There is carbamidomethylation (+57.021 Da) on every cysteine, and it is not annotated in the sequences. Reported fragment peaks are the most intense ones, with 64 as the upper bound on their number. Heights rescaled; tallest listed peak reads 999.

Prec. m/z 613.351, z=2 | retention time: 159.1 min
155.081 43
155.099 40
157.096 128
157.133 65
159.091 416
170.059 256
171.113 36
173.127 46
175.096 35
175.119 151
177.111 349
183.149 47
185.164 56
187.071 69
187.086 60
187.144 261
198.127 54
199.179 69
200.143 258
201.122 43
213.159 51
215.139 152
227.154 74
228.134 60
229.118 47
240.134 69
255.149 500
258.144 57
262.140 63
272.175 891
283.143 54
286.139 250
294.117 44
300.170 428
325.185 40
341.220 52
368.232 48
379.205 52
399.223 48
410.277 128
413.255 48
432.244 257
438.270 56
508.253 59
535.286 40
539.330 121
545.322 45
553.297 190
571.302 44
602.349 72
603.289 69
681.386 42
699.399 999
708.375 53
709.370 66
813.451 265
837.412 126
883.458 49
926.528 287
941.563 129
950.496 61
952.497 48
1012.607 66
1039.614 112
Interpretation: WLLNPGLGLDK
Assignment confidence: confident
Modifications: none
Calculated mass: 1224.6867 Da
Share of listed intensity explained: 51%
Bonds covered: 8 of 10
Measured neutral mass: 1224.687 Da
Ion assignments: 699.399 -> y7 | 272.175 -> a2 | 300.170 -> b2 | 159.091 -> immonium W | 926.528 -> y9 | 813.451 -> y8 | 432.244 -> y4 | 553.297 -> internal PGLGLD | 1039.614 -> y10 | 602.349 -> y6 | 262.140 -> y2 | 228.134 -> internal LN | 438.270 -> internal LLNP | 341.220 -> internal LLN | 399.223 -> internal LGLD | 413.255 -> b3 | 229.118 -> internal LD | 545.322 -> y5 | 155.081 -> internal PG | 201.122 -> internal LD-CO | 681.386 -> y7-H2O | 325.185 -> internal LNP | 171.113 -> internal GL
Probably mixed in: VGEVIEEKIESIEFGR (3+), giving 157.096 -> b2 | 175.119 -> y1 | 286.139 -> b3 | 379.205 -> y3 | 508.253 -> y4 | 837.412 -> y7 | 950.496 -> y8

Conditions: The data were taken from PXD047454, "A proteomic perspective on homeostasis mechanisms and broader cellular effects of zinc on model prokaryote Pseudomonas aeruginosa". The biological material was derived from Pseudomonas aeruginosa PAO1. Proteomic study of how zinc availability affects Pseudomonas aeruginosa, comparing cultures grown in M9 minimal medium with or without 14.2 µM added Zn2+. Strain MPAO1 and a cntM knockout unable to make the zinc-complexing metabolite pseudopaline were used, with biological triplicates analysed by both DDA and DIA. Sample conditions: material: cells; medium: M9 minimal medium; time: 16 h (mid-log phase). The digestion used trypsin. Note that the instrument was Q Exactive.